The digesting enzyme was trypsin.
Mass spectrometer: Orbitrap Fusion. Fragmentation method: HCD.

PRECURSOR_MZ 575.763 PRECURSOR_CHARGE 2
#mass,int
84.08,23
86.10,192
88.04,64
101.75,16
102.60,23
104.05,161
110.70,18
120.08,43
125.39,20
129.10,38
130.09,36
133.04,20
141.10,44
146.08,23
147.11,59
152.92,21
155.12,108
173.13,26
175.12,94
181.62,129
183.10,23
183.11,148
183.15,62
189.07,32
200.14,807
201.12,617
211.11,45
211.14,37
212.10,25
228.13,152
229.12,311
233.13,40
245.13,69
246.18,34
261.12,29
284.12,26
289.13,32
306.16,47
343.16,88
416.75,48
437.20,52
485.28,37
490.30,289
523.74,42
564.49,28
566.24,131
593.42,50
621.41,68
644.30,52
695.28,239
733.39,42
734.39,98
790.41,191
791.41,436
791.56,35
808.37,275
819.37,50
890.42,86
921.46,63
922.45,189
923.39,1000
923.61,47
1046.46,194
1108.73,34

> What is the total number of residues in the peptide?
A total of 9 residues.

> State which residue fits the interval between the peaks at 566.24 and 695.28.
Delta = 129.04; match: glutamate (E) (residue mass 129.04).

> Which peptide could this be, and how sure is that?
NIDLEEMMR
Conf.: confident, 99%

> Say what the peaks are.
86.10 → L/I immonium
88.04 → D immonium
104.05 → M immonium
175.12 → y1
200.14 → a2
201.12 → int ID-CO
211.11 → b2-NH3
228.13 → b2
229.12 → int ID
289.13 → y2-NH3
306.16 → y2
343.16 → b3
437.20 → y3
566.24 → y4
695.28 → y5
808.37 → y6
923.39 → y7